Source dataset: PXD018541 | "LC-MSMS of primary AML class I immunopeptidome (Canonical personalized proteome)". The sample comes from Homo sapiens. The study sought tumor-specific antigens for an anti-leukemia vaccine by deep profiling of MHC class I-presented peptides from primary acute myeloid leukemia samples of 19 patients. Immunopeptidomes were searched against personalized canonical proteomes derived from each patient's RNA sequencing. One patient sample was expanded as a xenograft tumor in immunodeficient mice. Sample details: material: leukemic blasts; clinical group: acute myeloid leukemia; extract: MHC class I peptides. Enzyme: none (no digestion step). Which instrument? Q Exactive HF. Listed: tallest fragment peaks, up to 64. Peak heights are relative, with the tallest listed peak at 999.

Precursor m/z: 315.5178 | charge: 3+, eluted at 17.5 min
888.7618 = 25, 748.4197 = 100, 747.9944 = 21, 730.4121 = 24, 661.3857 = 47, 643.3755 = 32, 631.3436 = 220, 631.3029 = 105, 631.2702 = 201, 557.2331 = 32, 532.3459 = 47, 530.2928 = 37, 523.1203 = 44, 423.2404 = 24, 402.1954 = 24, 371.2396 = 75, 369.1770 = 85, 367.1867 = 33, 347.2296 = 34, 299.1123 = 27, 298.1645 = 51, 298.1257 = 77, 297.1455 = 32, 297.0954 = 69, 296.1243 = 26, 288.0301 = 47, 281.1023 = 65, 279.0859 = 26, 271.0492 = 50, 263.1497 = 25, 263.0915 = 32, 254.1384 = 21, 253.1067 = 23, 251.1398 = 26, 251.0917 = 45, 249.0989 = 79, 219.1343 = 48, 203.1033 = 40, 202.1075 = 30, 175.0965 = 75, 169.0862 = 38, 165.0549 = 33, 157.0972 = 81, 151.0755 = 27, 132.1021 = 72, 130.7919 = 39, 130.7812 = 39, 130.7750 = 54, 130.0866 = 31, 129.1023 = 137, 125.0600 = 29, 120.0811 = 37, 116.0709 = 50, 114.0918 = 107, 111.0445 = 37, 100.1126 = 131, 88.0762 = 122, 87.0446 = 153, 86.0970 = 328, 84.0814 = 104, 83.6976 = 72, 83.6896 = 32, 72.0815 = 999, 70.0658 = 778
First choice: VPSEGKKSL (0.99)
Mods: none
Molecular formula: C41H73N11O14
Theoretical neutral mass: 943.5338 Da
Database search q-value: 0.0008
Protein: Nucleolar and spindle-associated protein 1 (NUSAP1, Q9BXS6)
Location: 156-164
Neutral mass: 943.532 Da
Stretches of unproven order: G5-K6
Labelled peaks: P immonium at 70.0658, V immonium at 72.0815, K-NH3 immonium at 84.0814, L/I immonium at 86.0970, y1-H2O+ at 114.0918, y1+ at 132.1021, y2+ at 219.1343, y3+ at 347.2296, int SEGK at 402.1954, y8++ at 423.2404, y5+ at 532.3459, y6-H2O+ at 643.3755, y6+ at 661.3857, y7-H2O+ at 730.4121, y7+ at 748.4197